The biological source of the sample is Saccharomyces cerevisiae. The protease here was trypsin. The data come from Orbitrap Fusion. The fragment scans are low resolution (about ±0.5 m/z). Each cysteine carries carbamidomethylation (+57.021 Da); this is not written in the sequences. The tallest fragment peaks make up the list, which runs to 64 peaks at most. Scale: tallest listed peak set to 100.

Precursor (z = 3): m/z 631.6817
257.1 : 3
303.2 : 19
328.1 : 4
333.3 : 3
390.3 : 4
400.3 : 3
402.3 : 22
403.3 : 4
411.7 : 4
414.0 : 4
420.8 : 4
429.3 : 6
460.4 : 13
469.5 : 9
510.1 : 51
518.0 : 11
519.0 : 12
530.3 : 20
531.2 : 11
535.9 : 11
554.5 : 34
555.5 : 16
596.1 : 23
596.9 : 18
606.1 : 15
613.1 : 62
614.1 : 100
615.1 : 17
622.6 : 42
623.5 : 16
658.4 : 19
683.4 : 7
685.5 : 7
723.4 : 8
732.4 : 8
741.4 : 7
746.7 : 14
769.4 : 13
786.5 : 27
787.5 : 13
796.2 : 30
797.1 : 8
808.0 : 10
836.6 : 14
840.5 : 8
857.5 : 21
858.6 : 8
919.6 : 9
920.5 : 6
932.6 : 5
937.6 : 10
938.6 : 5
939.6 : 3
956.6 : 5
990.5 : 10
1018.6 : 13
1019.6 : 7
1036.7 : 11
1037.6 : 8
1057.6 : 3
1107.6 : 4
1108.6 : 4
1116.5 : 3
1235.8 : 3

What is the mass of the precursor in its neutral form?
1892.023 Da, found by subtracting 1.00728 from the m/z and multiplying the difference by 3.

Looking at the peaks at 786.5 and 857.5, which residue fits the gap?
The two peaks differ by 71.0; this matches alanine (A), residue mass 71.0.

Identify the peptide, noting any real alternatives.
NPQVVNAITVAQQQVQR, near certain

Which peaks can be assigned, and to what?
* 303.2 = y2 +QR
* 402.3 = y3 +V
* 530.3 = y4 +Q
* 658.4 = y5 +Q
* 786.5 = y6 +Q
* 857.5 = y7 +A
* 429.3 = y7++
* 956.6 = y8 +V
* 1057.6 = y9 +T
* 723.4 = b7
* 836.6 = b8 +I
* 937.6 = b9 +T
* 469.5 = b9++
* 1036.7 = b10 +V
* 519.0 = b10++
* 1107.6 = b11 +A
* 554.5 = b11++
* 1235.8 = b12 +Q
* 746.7 = b14++ +QQ
* 796.2 = b15++ +V
* 769.4 = y6-NH3
* 840.5 = y7-NH3
* 460.4 = b9-H2O++
* 1018.6 = b10-H2O
* 510.1 = b10-H2O++
* 403.3 = y3 iso1
* 787.5 = y6 iso1
* 858.6 = y7 iso1
* 938.6 = b9 iso1
* 1037.6 = b10 iso1

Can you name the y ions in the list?
y2, y3, y4, y5, y6, y7, y8 and y9.

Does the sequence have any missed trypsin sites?
No site was missed.